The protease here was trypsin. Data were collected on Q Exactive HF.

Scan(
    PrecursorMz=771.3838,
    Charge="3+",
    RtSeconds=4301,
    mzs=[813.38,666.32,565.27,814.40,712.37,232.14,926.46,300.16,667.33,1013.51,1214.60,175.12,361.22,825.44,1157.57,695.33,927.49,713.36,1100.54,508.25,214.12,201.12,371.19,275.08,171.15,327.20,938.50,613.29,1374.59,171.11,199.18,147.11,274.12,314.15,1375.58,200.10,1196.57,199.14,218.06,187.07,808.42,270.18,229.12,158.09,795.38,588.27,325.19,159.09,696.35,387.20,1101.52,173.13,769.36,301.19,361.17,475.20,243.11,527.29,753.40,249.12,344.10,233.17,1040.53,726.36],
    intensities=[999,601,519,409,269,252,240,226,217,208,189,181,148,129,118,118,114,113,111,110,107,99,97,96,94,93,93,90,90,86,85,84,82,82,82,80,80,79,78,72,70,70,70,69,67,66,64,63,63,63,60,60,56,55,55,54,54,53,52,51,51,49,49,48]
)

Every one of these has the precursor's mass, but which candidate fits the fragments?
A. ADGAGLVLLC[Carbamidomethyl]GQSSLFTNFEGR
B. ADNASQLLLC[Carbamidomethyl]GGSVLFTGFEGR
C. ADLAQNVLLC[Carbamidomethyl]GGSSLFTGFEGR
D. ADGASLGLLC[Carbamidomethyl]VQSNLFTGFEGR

Option C.

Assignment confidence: almost certain
Marked peaks:
m/z 813.38: y7
m/z 666.32: y6
m/z 565.27: y5
m/z 712.37: b7
m/z 232.14: y2
m/z 926.46: y8
m/z 300.16: b3
m/z 1013.51: y9
m/z 1214.60: y12
m/z 175.12: y1
m/z 825.44: b8
m/z 1157.57: y11
m/z 695.33: b7-NH3
m/z 1100.54: y10
m/z 508.25: y4
m/z 214.12: internal-NV
m/z 201.12: internal-SL
m/z 371.19: b4
m/z 275.08: internal-C[Carbamidomethyl]GG
m/z 327.20: internal-NVL
m/z 613.29: b6
m/z 1374.59: y13
m/z 314.15: internal-AQN
m/z 200.10: internal-AQ
m/z 1196.57: y12-H2O
m/z 218.06: internal-C[Carbamidomethyl]G
m/z 187.07: b2
m/z 808.42: b8-NH3
m/z 229.12: internal-DL
m/z 158.09: y1-NH3
m/z 795.38: y7-H2O
m/z 387.20: internal-LLC[Carbamidomethyl]
m/z 173.13: internal-SL-CO
m/z 243.11: internal-QN